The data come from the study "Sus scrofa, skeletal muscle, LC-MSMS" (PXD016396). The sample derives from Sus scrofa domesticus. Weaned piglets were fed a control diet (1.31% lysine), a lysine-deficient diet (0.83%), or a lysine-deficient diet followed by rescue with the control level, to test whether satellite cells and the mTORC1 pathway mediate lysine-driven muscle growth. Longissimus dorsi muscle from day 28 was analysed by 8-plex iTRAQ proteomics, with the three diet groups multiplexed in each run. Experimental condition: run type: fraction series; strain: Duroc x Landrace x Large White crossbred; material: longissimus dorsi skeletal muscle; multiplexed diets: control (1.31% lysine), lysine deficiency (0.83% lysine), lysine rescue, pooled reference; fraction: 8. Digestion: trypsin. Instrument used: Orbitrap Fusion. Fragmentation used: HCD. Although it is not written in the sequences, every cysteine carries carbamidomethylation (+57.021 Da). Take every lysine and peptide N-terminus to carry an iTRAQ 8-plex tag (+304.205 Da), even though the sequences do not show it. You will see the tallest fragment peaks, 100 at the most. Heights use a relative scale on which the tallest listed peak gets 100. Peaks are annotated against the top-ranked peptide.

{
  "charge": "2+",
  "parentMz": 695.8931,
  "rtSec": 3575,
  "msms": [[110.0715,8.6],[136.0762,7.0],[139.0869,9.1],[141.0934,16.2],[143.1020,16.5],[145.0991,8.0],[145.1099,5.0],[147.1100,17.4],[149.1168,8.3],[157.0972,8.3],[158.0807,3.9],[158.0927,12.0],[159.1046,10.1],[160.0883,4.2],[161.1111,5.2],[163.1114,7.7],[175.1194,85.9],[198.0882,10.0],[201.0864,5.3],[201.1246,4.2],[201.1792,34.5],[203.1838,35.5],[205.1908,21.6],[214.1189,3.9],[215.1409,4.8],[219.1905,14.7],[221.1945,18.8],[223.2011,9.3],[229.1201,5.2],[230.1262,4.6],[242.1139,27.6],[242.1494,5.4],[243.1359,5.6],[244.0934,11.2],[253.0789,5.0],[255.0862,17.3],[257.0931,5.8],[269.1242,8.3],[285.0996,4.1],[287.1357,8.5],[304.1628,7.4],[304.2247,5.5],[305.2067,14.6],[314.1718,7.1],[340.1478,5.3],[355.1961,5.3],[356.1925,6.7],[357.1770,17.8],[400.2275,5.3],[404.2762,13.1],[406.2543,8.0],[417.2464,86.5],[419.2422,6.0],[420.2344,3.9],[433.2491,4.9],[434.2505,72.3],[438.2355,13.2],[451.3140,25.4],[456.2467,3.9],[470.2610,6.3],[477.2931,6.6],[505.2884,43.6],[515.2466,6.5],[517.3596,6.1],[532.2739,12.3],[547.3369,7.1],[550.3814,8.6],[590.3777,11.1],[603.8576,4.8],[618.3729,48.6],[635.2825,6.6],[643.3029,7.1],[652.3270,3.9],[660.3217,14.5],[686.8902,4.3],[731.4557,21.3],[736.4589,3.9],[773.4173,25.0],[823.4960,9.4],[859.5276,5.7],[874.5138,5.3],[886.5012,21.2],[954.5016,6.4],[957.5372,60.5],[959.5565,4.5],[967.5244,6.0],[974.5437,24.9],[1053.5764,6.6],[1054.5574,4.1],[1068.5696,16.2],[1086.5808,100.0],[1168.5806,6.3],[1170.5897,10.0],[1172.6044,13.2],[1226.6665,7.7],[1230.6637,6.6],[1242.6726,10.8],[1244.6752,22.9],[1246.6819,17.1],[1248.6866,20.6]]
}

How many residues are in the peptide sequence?
9 amino acid residues.

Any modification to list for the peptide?
No, there is none to report.

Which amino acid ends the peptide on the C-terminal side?
R, arginine.

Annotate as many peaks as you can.
| m/z | ion |
|---|---|
| 158.0927 | y1-NH3 |
| 175.1194 | y1 |
| 201.1246 | int. DL-CO |
| 215.1409 | int. LE-CO |
| 229.1201 | int. DL |
| 242.1494 | int. IQ |
| 243.1359 | int. LE |
| 244.0934 | int. QD |
| 287.1357 | y2-NH3 |
| 304.1628 | y2 |
| 357.1770 | int. IQD |
| 406.2543 | a1 |
| 417.2464 | y3 |
| 434.2505 | b1 |
| 470.2610 | y8-H2O^2+ |
| 477.2931 | a2 |
| 505.2884 | b2 |
| 515.2466 | y4-NH3 |
| 532.2739 | y4 |
| 590.3777 | a3 |
| 618.3729 | b3 |
| 643.3029 | y5-NH3 |
| 660.3217 | y5 |
| 686.8902 | prec-H2O^2+ |
| 731.4557 | b4 |
| 773.4173 | y6 |
| 859.5276 | b5 |
| 886.5012 | y7 |
| 957.5372 | y8 |
| 974.5437 | b6 |

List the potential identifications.
- EALIQDLER	99%

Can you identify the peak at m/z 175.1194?
Peak m/z 175.1194 -> y1: the last residue (R), charge 1+.

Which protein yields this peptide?
Myotilin (MYOT, A0A8D1LJR6), residues 292 to 300 (shared; other genes: 6).

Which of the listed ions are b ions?
b1, b2, b3, b4, b5 and b6.